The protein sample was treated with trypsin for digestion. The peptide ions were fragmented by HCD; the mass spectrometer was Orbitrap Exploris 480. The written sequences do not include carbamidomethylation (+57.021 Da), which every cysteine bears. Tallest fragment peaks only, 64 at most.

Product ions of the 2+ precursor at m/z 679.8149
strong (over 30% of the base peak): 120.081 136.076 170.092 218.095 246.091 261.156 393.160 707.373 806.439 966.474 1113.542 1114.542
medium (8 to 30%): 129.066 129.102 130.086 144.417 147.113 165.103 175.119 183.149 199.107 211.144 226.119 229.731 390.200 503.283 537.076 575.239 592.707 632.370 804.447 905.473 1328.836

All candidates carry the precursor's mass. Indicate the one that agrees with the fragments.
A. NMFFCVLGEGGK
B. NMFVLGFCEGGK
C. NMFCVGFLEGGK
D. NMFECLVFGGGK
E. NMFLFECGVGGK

Answer: C
Matched b and y ions per candidate: 7 for A, 7 for B, 10 for C, 6 for D and 6 for E.

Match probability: 99%
Peak assignments: 120.081 = Imm-F, 129.102 = y1-H2O, 130.086 = y1-NH3, 147.113 = y1, 218.095 = a2, 246.091 = b2, 261.156 = y3, 390.200 = y4, 393.160 = b3, 503.283 = y5, 707.373 = y7, 806.439 = y8, 966.474 = y9, 1113.542 = y10, 1114.542 = y10 iso1